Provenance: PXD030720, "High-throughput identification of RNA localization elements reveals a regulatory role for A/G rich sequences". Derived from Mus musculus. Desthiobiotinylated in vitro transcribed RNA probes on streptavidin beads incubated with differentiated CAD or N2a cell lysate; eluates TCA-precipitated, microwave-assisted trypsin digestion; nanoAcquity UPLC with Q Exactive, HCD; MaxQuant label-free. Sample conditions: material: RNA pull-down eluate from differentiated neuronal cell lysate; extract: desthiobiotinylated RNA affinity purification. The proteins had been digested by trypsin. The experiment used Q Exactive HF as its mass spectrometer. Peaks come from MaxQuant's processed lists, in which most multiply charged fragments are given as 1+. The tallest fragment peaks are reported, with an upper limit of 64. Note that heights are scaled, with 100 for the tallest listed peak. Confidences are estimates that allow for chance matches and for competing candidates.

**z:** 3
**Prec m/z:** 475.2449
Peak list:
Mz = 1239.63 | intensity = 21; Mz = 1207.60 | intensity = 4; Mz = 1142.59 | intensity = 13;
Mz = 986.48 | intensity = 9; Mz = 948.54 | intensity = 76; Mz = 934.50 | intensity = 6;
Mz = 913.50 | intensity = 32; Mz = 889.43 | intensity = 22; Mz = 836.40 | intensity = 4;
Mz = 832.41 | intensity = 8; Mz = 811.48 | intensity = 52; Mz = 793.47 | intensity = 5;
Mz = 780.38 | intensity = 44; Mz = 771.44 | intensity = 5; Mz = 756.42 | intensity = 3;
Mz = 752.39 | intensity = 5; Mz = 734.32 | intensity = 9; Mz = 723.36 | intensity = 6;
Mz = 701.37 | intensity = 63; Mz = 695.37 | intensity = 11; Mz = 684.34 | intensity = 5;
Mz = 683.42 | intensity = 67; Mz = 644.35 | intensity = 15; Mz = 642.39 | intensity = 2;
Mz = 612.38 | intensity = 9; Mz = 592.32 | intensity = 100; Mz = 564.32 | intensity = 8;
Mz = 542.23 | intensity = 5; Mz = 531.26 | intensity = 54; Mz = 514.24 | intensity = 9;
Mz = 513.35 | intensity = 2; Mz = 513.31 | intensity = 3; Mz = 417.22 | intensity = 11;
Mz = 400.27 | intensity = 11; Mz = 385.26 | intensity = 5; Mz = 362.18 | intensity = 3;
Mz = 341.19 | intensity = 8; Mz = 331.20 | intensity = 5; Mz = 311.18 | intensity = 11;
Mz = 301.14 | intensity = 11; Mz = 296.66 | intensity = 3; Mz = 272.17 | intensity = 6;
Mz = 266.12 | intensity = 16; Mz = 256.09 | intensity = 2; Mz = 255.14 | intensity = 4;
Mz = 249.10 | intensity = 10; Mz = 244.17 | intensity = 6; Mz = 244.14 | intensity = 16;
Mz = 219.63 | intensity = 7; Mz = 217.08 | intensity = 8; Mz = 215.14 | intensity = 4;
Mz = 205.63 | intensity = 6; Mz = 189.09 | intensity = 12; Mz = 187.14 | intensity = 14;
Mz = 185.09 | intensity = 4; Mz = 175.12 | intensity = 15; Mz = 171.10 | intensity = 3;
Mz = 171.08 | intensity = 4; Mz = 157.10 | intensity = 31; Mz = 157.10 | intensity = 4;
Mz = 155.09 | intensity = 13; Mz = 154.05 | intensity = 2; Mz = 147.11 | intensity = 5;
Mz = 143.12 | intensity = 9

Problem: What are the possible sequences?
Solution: {"RSPPPGMGLNQNR": "99%"}

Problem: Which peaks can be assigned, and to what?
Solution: y1 175.12 | y3 417.22 | y4 531.26 | y5 644.35 | y6 701.37 | y7 832.41 | y8 889.43 | y9 986.48 | b2 244.14 | b3 341.19 | b3++ 171.10 | b4++ 219.63 | b6 592.32 | b6++ 296.66 | b7 723.36 | b7++ 362.18 | b8 780.38 | y4-NH3 514.24 | y6-NH3 684.34 | a6 564.32 | a7 695.37 | a8 752.39 | internal SP-CO 157.10 | internal SP 185.09

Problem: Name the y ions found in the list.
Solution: y1, y3, y4, y5, y6, y7, y8 and y9.